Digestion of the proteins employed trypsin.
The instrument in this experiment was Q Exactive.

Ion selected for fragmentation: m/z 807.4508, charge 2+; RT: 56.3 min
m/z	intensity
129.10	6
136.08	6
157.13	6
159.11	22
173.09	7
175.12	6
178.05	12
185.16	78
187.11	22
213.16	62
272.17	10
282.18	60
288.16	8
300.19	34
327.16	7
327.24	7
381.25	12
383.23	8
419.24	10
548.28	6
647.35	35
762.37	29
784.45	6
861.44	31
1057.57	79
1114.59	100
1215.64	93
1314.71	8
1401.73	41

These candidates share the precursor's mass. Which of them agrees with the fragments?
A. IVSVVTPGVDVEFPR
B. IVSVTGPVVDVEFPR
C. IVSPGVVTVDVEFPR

Answer B: IVSVTGPVVDVEFPR.

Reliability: 0.99
Identified fragments: y(10) 1114.59 | y(11) 1215.64 | y(9) 1057.57 | a(2) 185.16 | b(2) 213.16 | b(3)-H2O 282.18 | y(13) 1401.73 | y(5) 647.35 | b(3) 300.19 | y(7) 861.44 | y(6) 762.37 | internal-VS 187.11 | internal-VS-CO 159.11 | b(4)-H2O 381.25 | y(3) 419.24 | y(2) 272.17 | y(12) 1314.71 | internal-SVT 288.16 | y(4) 548.28 | y(1) 175.12